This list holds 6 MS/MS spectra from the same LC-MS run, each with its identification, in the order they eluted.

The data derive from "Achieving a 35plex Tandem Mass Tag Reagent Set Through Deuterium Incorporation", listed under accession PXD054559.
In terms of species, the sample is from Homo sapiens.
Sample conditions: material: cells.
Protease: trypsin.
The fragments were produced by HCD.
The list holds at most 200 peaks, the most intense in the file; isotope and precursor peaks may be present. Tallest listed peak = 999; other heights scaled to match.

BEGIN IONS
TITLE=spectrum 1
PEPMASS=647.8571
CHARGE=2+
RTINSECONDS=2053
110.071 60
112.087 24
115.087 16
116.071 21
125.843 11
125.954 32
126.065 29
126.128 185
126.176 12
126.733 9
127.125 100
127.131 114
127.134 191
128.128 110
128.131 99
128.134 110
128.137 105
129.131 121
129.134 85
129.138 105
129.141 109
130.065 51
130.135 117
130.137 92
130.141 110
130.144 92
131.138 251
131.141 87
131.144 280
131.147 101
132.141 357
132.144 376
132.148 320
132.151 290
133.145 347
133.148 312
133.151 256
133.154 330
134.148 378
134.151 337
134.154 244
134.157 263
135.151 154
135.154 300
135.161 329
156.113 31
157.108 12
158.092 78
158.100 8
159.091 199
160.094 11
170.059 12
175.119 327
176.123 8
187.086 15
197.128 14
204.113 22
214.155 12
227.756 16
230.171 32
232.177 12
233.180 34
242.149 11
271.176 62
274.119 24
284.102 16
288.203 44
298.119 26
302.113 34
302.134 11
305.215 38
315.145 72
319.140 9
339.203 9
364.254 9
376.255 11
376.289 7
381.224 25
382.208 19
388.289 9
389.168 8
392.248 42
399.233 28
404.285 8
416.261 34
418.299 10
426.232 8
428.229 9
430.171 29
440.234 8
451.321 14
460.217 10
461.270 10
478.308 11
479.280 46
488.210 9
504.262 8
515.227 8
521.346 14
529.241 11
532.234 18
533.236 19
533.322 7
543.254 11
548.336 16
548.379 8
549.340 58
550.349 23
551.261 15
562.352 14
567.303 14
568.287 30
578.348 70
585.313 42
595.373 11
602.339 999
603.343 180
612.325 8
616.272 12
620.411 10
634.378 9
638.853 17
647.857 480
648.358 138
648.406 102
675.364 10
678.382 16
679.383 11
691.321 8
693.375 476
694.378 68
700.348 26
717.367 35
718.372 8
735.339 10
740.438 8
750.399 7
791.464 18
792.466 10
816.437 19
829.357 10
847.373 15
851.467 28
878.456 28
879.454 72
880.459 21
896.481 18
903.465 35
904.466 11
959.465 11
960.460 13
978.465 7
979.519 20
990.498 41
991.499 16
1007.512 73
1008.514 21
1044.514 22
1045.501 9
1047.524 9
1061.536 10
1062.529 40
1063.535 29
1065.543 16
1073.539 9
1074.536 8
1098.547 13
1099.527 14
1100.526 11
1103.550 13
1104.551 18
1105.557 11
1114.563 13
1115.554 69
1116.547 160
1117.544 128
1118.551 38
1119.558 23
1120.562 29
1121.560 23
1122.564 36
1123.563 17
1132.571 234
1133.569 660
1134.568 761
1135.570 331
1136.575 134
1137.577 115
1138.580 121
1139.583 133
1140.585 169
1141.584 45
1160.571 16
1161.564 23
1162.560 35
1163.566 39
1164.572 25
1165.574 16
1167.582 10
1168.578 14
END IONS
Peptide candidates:
- [+304.2071]-SSVDWQIR (confidence 99%)
Formula: C51[13C]7H92N14[15N]2O17
Protein match: Argininosuccinate lyase (ASL, P04424)
Neutral mass: 1293.700 Da
What each peak is:
602.339	y4+
647.857	p++
693.375	b4+
134.148	reporter
132.144	reporter
132.141	reporter
133.145	reporter
134.151	reporter
133.154	reporter
135.161	reporter
175.119	y1+
132.148	reporter
133.148	reporter
135.154	reporter
132.151	reporter
131.144	reporter
134.157	reporter
133.151	reporter
131.138	reporter
134.154	reporter
159.091	W immonium
127.134	reporter
126.128	reporter
603.343	y4+ M+1
135.151	reporter
648.358	p++ M+1
129.131	reporter
130.135	reporter
127.131	reporter
128.134	reporter
130.141	reporter
128.128	reporter
129.141	reporter
128.137	reporter
129.138	reporter
131.147	reporter
127.125	reporter
128.131	reporter
130.144	reporter
130.137	reporter
131.141	reporter
129.134	reporter
158.092	y1-NH3+
1007.512	b6+
315.145	internal WQ
879.454	b5+
578.348	b3+
694.378	b4+ M+1
271.176	y2-NH3+
479.280	b2+
288.203	y2+
392.248	b1+
585.313	y4-NH3+
305.215	whole tag
903.465	y7+
717.367	y5+
416.261	y3+
302.113	internal DW
430.171	internal DWQ
399.233	y3-NH3+
700.348	y5-NH3+
274.119	internal DW-CO
112.087	R-NH3 immonium
1008.514	b6+ M+1
880.459	b5+ M+1
979.519	a6+
816.437	y6+
638.853	p-H2O++
157.108	y1-H2O+
214.155	internal QI-CO
543.254	internal DWQI
529.241	internal VDWQ
904.466	y7+ M+1
302.134	internal SVD
242.149	internal QI
160.094	W immonium M+1
675.364	b4-H2O+
461.270	b2-H2O+
364.254	a1+
488.210	internal SVDW
428.229	internal WQI
176.123	y1+ M+1
718.372	y5+ M+1

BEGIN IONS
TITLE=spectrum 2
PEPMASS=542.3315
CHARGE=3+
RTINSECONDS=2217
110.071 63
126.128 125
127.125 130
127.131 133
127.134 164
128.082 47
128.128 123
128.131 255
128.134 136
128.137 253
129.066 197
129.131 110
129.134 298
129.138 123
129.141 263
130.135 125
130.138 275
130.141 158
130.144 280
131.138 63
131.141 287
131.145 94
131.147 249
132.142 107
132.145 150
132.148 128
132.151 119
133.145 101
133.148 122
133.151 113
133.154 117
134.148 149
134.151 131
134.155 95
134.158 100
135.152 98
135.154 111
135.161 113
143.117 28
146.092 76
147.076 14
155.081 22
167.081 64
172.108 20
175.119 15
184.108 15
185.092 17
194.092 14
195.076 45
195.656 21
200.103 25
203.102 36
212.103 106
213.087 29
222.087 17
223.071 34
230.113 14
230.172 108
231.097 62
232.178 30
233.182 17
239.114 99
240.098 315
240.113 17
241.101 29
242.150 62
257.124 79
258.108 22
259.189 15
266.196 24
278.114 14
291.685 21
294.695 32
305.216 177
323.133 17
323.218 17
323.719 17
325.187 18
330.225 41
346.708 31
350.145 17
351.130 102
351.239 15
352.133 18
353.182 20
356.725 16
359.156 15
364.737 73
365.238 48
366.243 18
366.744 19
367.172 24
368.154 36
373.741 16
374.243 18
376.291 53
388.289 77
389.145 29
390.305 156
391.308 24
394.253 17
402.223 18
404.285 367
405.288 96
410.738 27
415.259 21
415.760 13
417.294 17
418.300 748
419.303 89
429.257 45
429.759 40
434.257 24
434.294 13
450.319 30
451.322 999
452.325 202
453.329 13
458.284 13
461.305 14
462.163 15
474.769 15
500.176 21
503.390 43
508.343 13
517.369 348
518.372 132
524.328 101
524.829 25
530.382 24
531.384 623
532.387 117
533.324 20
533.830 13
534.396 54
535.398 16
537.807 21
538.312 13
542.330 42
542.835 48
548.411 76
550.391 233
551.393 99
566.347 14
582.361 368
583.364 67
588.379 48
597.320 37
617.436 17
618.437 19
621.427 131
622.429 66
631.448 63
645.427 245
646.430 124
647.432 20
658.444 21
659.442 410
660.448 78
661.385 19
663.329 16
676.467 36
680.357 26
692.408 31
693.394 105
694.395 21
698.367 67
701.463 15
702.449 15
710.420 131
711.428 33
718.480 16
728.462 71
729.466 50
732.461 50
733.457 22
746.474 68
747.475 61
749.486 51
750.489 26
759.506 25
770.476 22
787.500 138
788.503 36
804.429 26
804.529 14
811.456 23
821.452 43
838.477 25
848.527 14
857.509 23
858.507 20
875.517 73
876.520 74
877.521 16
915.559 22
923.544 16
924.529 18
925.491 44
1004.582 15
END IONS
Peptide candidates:
- [+304.2071]-ILQQQQMK[+304.2071] (confidence 90%)
Formula: C59[13C]14H127N15[15N]4O19S
Protein match: CREB-binding protein (CREBBP, Q92793)
Neutral mass: 1623.973 Da
What each peak is:
451.322	y1+
418.300	b1+
531.384	b2+
659.442	b3+
582.361	y2+
129.134	reporter
131.141	reporter
130.144	reporter
130.138	reporter
129.141	reporter
128.131	reporter
128.137	reporter
131.147	reporter
452.325	y1+ M+1
305.216	whole tag
127.134	reporter
130.141	reporter
390.305	a1+
132.145	reporter
134.148	reporter
787.500	b4+
128.134	reporter
127.131	reporter
710.420	y3+
134.151	reporter
127.125	reporter
132.148	reporter
126.128	reporter
130.135	reporter
128.128	reporter
129.138	reporter
133.148	reporter
132.151	reporter
133.154	reporter
532.387	b2+ M+1
133.151	reporter
135.161	reporter
135.154	reporter
129.131	reporter
132.142	reporter
693.394	y3-NH3+
133.145	reporter
134.158	reporter
135.152	reporter
134.155	reporter
131.145	reporter
419.303	b1+ M+1
257.124	internal QQ
660.448	b3+ M+1
583.364	y2+ M+1
131.138	reporter
631.448	a3+
242.150	internal LQ
503.390	a2+
821.452	y4-NH3+
542.330	p+++
788.503	b4+ M+1
711.428	y3+ M+1
692.408	y3-H2O+
759.506	a4+
838.477	y4+
391.308	a1+ M+1
770.476	b4-NH3+
915.559	b5+
694.395	y3-NH3+ M+1
291.685	y2++
434.294	y1-NH3+
453.329	y1+ M+2

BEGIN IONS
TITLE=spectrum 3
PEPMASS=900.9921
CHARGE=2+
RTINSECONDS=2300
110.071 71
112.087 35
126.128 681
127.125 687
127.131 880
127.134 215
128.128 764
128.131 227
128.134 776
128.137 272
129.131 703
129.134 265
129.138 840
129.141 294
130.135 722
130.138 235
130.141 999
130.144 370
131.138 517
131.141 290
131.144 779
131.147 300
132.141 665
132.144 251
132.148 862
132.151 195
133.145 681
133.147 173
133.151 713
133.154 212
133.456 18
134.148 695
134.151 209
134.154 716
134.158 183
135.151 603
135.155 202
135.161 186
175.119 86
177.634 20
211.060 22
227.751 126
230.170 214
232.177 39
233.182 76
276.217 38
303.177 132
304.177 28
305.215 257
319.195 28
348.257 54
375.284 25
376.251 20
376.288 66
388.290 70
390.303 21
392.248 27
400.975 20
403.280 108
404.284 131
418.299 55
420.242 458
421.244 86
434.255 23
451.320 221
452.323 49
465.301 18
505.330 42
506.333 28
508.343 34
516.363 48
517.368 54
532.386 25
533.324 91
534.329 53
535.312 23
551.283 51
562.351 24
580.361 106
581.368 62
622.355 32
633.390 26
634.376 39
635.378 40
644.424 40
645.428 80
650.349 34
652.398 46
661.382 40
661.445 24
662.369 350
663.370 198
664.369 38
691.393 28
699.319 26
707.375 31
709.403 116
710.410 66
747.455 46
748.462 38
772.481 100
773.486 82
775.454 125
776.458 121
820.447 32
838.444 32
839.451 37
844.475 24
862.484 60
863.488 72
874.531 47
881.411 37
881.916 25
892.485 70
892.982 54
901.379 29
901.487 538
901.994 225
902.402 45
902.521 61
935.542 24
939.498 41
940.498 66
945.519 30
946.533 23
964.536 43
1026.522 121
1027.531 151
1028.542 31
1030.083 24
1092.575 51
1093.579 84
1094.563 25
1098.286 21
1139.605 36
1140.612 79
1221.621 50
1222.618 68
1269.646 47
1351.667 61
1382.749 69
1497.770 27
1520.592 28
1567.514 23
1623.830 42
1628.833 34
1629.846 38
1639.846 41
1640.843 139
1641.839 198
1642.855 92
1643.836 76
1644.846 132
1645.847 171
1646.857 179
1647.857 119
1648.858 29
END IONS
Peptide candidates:
- [+304.2071]-DIEISTEEEK[+304.2071] (confidence 99%)
Formula: C65[13C]14H131N13[15N]4O29
Protein match: La-related protein 7 (LARP7, Q4G0J3)
Neutral mass: 1799.970 Da
What each peak is:
130.141	reporter
127.131	reporter
132.148	reporter
129.138	reporter
131.144	reporter
128.134	reporter
128.128	reporter
130.135	reporter
134.154	reporter
133.151	reporter
129.131	reporter
134.148	reporter
127.125	reporter
126.128	reporter
133.145	reporter
132.141	reporter
135.151	reporter
131.138	reporter
420.242	b1+
130.144	reporter
662.369	b3+
131.147	reporter
129.141	reporter
131.141	reporter
128.137	reporter
129.134	reporter
305.215	whole tag
132.144	reporter
130.138	reporter
128.131	reporter
451.320	y1+
127.134	reporter
133.154	reporter
134.151	reporter
135.155	reporter
663.370	b3+ M+1
132.151	reporter
135.161	reporter
134.158	reporter
133.147	reporter
1027.531	y6+ M+1
775.454	b4+
776.458	b4+ M+1
1026.522	y6+
709.403	y3+
580.361	y2+
533.324	b2+
421.244	b1+ M+1
892.485	p-NH3++
1222.618	b8+ M+1
710.410	y3+ M+1
581.368	y2+ M+1
862.484	b5+
892.982	p-NH3++ M+1
534.329	b2+ M+1
1092.575	b7+
1221.621	b8+
452.323	y1+ M+1
747.455	a4+
505.330	a2+
939.498	y5+
634.376	a3+
664.369	b3+ M+2
748.462	a4+ M+1
1139.605	y7+
838.444	y4+
820.447	y4-H2O+
1028.542	y6+ M+2
945.519	b6-H2O+
506.333	a2+ M+1
691.393	y3-H2O+
392.248	a1+
844.475	b5-H2O+
562.351	y2-H2O+

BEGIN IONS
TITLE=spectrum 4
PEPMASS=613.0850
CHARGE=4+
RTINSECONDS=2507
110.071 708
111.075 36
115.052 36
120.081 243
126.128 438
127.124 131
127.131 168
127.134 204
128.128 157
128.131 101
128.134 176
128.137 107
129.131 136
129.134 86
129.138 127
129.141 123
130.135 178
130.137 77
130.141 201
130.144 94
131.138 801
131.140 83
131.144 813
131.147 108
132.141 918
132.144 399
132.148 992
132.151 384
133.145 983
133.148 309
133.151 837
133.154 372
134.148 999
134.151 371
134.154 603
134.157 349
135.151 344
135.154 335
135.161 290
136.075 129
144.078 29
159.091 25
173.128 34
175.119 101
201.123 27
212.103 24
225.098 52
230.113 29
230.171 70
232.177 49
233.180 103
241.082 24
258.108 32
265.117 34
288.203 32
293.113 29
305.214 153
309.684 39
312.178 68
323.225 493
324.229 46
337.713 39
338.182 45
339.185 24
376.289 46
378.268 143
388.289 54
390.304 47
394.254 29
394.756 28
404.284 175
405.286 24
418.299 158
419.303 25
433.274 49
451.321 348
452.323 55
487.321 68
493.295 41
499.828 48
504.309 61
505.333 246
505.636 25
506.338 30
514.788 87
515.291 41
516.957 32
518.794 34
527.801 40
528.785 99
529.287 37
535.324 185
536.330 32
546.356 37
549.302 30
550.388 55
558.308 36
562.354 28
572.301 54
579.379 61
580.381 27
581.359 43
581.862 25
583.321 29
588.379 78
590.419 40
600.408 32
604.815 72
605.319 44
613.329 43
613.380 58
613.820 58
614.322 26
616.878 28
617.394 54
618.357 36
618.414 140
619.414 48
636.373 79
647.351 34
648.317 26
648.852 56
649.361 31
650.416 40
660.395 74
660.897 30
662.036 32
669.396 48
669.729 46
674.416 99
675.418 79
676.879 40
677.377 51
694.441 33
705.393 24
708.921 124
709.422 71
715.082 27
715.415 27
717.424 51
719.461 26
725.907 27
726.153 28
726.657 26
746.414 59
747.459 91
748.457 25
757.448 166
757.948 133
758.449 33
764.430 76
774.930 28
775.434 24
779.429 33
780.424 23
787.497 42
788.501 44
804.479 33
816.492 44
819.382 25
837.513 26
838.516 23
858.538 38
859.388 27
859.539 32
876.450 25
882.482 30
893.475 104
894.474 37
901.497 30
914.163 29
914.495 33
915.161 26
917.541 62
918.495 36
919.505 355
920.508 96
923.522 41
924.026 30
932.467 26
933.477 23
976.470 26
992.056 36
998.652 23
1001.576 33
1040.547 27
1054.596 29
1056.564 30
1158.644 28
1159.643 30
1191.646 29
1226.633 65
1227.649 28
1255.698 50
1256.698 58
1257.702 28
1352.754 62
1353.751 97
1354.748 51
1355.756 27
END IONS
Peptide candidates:
- [+304.2071]-VMTQEFINQHTVEHK[+304.2071] (confidence 99%)
Formula: C96[13C]14H175N25[15N]4O31S
Protein match: Zinc finger CCCH domain-containing protein 6 (ZC3H6, P61129)
Neutral mass: 2448.311 Da
What each peak is:
134.148	reporter
132.148	reporter
133.145	reporter
132.141	reporter
133.151	reporter
131.144	reporter
131.138	reporter
110.071	H immonium
134.154	reporter
126.128	reporter
132.144	reporter
132.151	reporter
133.154	reporter
134.151	reporter
134.157	reporter
451.321	y1+
135.151	reporter
135.154	reporter
133.148	reporter
135.161	reporter
120.081	F immonium
127.134	reporter
130.141	reporter
535.324	b2+
130.135	reporter
128.134	reporter
404.284	b1+
127.131	reporter
128.128	reporter
305.214	whole tag
129.131	reporter
127.124	reporter
129.138	reporter
129.141	reporter
131.147	reporter
128.137	reporter
893.475	b5+
128.131	reporter
130.144	reporter
129.134	reporter
131.140	reporter
636.373	b3+
588.379	y2+
130.137	reporter
764.430	b4+
917.541	y5+
746.414	b4-H2O+
648.852	y8++
452.323	y1+ M+1
717.424	y3+
376.289	a1+
338.182	internal HTV
816.492	y4+
527.801	y6++
894.474	b5+ M+1
618.357	b3-H2O+
111.075	H immonium M+1
518.794	y6-H2O++
536.330	b2+ M+1
583.321	y7-NH3++
1054.596	y6+
1040.547	b6+
876.450	b5-NH3+
705.393	y9++
405.286	b1+ M+1
339.185	internal HTV M+1
Probable co-eluting peptide: [+304.2071]-QLQLAQEAAQK[+304.2071] [z=3] - b2+ 546.356, y2+ 579.379, y3+ 650.416, b3+ 674.416, b4+ 787.497, b5+ 858.538

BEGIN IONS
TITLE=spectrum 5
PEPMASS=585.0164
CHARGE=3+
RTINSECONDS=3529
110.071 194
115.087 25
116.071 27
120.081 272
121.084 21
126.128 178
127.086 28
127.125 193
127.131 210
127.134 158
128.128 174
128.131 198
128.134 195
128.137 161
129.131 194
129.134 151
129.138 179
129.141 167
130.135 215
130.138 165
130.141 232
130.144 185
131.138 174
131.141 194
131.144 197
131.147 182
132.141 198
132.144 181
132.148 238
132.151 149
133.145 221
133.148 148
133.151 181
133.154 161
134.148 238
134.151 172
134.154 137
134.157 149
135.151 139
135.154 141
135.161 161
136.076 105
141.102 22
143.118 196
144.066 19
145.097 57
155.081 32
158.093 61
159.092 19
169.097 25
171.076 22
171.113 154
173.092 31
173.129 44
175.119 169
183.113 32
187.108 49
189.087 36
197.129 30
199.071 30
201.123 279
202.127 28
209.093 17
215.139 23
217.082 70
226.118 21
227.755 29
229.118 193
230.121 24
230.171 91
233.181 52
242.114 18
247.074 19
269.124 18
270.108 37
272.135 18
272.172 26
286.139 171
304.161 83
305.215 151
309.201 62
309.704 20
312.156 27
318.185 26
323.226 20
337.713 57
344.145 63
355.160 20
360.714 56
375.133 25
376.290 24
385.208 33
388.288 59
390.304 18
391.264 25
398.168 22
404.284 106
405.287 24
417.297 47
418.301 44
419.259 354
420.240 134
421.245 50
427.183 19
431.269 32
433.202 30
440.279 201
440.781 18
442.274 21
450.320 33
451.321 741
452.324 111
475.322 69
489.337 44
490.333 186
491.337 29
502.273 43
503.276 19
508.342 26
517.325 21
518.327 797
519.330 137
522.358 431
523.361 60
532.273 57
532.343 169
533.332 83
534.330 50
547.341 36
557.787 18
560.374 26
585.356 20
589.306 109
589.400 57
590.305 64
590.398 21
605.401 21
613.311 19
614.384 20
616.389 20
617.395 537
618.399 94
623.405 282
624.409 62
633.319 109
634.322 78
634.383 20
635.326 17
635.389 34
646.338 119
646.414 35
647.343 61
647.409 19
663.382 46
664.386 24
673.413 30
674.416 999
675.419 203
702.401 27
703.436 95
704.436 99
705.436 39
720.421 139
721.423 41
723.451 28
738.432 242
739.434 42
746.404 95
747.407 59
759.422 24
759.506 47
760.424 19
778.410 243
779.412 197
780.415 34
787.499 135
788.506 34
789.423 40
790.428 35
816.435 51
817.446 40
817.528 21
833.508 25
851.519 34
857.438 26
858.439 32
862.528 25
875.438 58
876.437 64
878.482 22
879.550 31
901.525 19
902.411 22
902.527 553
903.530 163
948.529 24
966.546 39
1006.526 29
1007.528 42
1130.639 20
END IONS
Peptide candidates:
- [+304.2071]-NVVGIDLDTAK[+304.2071] (confidence 99%)
Formula: C65[13C]14H135N15[15N]4O24
Protein match: Lysine-specific demethylase 3A (KDM3A, Q9Y4C1)
Neutral mass: 1752.027 Da
What each peak is:
674.416	b4+
518.327	b2+
451.321	y1+
902.527	b6+
617.395	b3+
522.358	y2+
419.259	b1+
623.405	y3+
201.123	internal ID-CO
738.432	y4+
134.148	reporter
132.148	reporter
130.141	reporter
133.145	reporter
130.135	reporter
127.131	reporter
675.419	b4+ M+1
132.141	reporter
128.131	reporter
131.144	reporter
143.118	internal GI-CO
128.134	reporter
131.141	reporter
129.131	reporter
127.125	reporter
229.118	internal ID
490.333	a2+
130.144	reporter
131.147	reporter
133.151	reporter
132.144	reporter
129.138	reporter
126.128	reporter
131.138	reporter
128.128	reporter
134.151	reporter
286.139	internal GID
129.141	reporter
130.138	reporter
903.530	b6+ M+1
128.137	reporter
133.154	reporter
135.161	reporter
127.134	reporter
171.113	internal GI
129.134	reporter
305.215	whole tag
132.151	reporter
134.157	reporter
133.148	reporter
135.154	reporter
135.151	reporter
720.421	y4-H2O+
519.330	b2+ M+1
134.154	reporter
787.499	b5+
452.324	y1+ M+1
618.399	b3+ M+1
217.082	internal DT
344.145	internal DLD
624.409	y3+ M+1
523.361	y2+ M+1
145.097	internal TA-CO
589.400	a3+
360.714	y4-H2O++
759.506	a5+
739.434	y4+ M+1
721.423	y4-H2O+ M+1
966.546	y6+
189.087	internal DT-CO
788.506	b5+ M+1
851.519	y5+
385.208	internal VGID
155.081	internal TA-H2O
173.092	internal TA
199.071	internal DT-H2O
491.337	a2+ M+1
202.127	internal ID-CO M+1
391.264	a1+
833.508	y5-H2O+
230.121	internal ID M+1
948.529	y6-H2O+
590.398	a3+ M+1
605.401	y3-H2O+
1130.639	b8+

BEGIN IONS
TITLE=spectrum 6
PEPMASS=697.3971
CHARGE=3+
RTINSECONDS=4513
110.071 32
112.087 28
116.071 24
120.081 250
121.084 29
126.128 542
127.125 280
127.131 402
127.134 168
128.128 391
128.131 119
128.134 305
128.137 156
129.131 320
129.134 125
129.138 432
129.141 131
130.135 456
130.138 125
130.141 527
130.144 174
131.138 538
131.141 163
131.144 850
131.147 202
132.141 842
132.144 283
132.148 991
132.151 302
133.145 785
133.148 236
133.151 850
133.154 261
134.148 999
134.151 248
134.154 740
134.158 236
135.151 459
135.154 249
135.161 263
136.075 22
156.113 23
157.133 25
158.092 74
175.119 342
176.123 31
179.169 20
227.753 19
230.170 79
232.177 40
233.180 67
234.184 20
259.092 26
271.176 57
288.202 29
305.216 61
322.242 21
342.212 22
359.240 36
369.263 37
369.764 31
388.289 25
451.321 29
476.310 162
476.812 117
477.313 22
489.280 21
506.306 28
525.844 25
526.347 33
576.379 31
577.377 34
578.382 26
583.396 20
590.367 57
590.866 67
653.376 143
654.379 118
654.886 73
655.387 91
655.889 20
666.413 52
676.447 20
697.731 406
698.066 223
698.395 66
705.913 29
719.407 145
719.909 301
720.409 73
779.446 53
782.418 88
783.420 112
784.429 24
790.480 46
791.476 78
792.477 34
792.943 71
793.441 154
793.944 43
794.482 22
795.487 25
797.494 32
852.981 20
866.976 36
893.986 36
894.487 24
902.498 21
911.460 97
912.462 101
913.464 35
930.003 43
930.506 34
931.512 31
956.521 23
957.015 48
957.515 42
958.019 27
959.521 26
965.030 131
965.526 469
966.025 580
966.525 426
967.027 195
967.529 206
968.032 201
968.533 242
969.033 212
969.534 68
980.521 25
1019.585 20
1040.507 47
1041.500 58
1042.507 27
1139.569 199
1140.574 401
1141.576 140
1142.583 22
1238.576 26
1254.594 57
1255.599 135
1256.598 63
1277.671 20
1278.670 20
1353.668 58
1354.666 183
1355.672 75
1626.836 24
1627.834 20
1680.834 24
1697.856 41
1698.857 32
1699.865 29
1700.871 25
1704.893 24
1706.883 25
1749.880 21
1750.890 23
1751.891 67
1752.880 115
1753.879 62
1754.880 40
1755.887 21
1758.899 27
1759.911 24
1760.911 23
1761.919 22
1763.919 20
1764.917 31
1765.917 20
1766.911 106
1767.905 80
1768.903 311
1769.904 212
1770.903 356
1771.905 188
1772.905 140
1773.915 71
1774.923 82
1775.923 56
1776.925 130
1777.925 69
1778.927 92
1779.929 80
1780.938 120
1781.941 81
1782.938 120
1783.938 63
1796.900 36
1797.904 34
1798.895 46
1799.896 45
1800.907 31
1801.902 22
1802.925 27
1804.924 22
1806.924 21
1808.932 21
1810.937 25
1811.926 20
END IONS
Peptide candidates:
- [+304.2071]-K[+304.2071]VDVEEEFFALR (confidence 99%)
Formula: C84[13C]14H154N18[15N]4O27
Protein match: Proliferation marker protein Ki-67 (MKI67, P46013)
Neutral mass: 2089.169 Da
What each peak is:
134.148	reporter
132.148	reporter
131.144	reporter
133.151	reporter
132.141	reporter
133.145	reporter
134.154	reporter
126.128	reporter
131.138	reporter
130.141	reporter
135.151	reporter
130.135	reporter
129.138	reporter
127.131	reporter
128.128	reporter
175.119	y1+
129.131	reporter
128.134	reporter
132.151	reporter
132.144	reporter
127.125	reporter
135.161	reporter
133.154	reporter
120.081	F immonium
135.154	reporter
134.151	reporter
134.158	reporter
133.148	reporter
131.147	reporter
1139.569	y9+
130.144	reporter
127.134	reporter
131.141	reporter
476.310	b3++
128.137	reporter
719.407	b7++
653.376	y5+
129.141	reporter
129.134	reporter
130.138	reporter
128.131	reporter
654.379	y5+ M+1
476.812	b3++ M+1
912.462	y7+ M+1
911.460	y7+
655.387	y5+ M+2
782.418	y6+
158.092	y1-NH3+
792.943	b8++
590.866	b5++ M+1
305.216	whole tag
1353.668	y11+
271.176	y2-NH3+
1254.594	y10+
590.367	b5++
1040.507	y8+
369.263	b1++
359.240	y3+
913.464	y7+ M+2
526.347	b4++ M+1
369.764	b1++ M+1
176.123	y1+ M+1
288.202	y2+
121.084	F immonium M+1
112.087	R-NH3 immonium
506.306	y4+
525.844	b4++
342.212	y3-NH3+
477.313	b3++ M+2
489.280	y4-NH3+